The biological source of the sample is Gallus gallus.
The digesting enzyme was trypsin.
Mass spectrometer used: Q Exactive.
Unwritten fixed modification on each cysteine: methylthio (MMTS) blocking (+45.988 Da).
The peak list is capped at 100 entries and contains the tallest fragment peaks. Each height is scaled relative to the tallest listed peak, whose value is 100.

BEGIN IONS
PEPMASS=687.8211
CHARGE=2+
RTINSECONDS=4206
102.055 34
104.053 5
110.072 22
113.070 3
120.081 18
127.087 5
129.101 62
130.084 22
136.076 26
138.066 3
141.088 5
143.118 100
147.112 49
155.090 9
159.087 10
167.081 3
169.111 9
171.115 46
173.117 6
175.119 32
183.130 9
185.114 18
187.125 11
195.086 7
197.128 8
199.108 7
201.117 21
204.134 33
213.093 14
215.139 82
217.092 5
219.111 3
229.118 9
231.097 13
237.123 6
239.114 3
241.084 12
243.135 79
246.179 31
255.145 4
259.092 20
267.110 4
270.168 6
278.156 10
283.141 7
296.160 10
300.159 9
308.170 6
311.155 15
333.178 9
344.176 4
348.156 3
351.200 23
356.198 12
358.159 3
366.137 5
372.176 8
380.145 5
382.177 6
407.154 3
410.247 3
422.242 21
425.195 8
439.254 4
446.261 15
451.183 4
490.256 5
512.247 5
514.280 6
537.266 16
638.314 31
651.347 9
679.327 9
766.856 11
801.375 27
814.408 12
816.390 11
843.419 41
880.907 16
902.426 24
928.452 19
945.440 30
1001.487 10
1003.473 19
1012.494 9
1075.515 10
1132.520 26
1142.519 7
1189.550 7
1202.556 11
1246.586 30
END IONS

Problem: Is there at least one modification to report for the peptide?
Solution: No, none.

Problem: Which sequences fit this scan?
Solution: LEETTYTDAFGK
Assignment confidence: probable

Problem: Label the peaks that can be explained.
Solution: 147.112 [y1+] | 204.134 [y2+] | 351.200 [y3+] | 422.242 [y4+] | 537.266 [y5+] | 638.314 [y6+] | 801.375 [y7+] | 902.426 [y8+] | 1003.473 [y9+] | 1132.520 [y10+] | 243.135 [b2+] | 372.176 [b3+] | 129.101 [y1-H2O+] | 130.084 [y1-NH3+] | 215.139 [a2+] | 344.176 [a3+] | 380.145 [internal-YTD] | 451.183 [internal-YTDA] | 102.055 [imm. E] | 120.081 [imm. F] | 136.076 [imm. Y]
Probably co-isolated: KGNFNYVEFTR/2 at m/z 687.84, with 175.119 [y1+] | 651.347 [y5+] | 814.408 [y6+] | 928.452 [y7+] | 1075.515 [y8+] | 1246.586 [y10+]